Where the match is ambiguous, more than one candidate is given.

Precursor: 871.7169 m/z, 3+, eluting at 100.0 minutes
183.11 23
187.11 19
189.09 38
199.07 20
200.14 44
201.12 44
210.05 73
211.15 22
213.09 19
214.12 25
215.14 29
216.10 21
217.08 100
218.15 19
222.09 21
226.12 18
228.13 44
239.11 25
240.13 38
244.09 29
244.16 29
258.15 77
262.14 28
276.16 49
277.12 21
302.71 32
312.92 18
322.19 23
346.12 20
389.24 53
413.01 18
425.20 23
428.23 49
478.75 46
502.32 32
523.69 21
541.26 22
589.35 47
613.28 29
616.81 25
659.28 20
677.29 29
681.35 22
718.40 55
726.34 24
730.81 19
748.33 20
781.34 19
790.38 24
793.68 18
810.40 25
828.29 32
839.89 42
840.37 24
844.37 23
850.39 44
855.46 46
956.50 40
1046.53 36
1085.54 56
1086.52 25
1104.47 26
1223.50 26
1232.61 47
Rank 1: TDEEDTHAM(ox)STFFETHESLLEK, probability 99%
Modifications: oxidation on M9 | Molecular formula: C111H165N27O44S | Theoretical neutral mass: 2612.1224 Da | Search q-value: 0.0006 | Protein's organism: Caenorhabditis elegans | Neutral mass: 2612.129 Da
What each peak is: 276.16 = y2; 389.24 = y3; 502.32 = y4; 589.35 = y5; 718.40 = y6; 855.46 = y7; 428.23 = y7++; 956.50 = y8; 478.75 = y8++; 1085.54 = y9; 1232.61 = y10; 616.81 = y10++; 217.08 = b2; 346.12 = b3; 828.29 = b7; 523.69 = b9++; 258.15 = y2-H2O; 681.35 = y11-H2O++; 199.07 = b2-H2O; 189.09 = a2; 183.11 = int(SL-H2O); 201.12 = int(SL); 239.11 = int(TH); 277.12 = int(FE)

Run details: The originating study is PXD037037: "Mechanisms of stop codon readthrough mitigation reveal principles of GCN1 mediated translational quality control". The study covers Caenorhabditis elegans and Homo sapiens. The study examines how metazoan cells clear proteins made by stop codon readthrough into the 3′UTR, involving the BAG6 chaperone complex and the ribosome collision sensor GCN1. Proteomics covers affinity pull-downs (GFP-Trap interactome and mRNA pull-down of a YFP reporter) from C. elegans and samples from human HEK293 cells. The proteins were cleaved with trypsin. The instrument in this experiment was Q Exactive HF; ions were fragmented by HCD.